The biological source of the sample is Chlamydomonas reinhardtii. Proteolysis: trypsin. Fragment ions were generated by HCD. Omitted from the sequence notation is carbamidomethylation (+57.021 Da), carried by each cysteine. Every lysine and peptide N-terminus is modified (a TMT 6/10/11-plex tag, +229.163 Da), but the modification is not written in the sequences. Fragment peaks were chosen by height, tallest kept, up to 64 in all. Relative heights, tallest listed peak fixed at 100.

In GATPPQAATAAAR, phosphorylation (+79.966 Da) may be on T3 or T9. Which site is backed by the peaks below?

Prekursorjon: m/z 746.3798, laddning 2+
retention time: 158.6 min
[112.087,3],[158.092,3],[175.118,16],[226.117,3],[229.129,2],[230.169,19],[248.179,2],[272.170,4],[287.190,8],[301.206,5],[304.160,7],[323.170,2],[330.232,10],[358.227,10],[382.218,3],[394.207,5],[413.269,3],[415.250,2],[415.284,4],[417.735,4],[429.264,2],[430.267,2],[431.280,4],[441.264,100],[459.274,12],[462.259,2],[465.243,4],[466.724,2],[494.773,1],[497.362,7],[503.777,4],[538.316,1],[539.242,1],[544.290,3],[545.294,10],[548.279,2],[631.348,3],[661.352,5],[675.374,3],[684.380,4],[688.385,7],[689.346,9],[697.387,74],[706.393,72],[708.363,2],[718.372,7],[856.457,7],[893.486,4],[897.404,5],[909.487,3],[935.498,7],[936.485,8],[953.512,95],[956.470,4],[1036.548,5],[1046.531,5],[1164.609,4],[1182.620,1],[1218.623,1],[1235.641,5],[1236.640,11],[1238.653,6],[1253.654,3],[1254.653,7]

On the basis of y7 at 631.348, y9 at 856.457 and y10 at 953.512, the site that fits is T3, not T9. Assigned site T3: GAT[Phospho]PPQAATAAAR.

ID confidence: 99%
Peak annotations:
  175.12 y1
  631.35 y7
  856.46 y9
  953.51 y10
  287.19 b1
  358.23 b2
  539.24 b3
  158.09 y1-NH3
  229.13 y2-NH3
  935.50 y10-H2O
  936.49 y10-NH3
  1036.55 y11-H3PO4
  441.26 b3-H3PO4
  538.32 b4-H3PO4
  330.23 a2
  697.39 parent-H3PO4++
  226.12 int. PQ
  323.17 int. PPQ
  394.21 int. PPQA
  465.24 int. PPQAA
  112.09 immonium R-NH3
  230.17 tag ion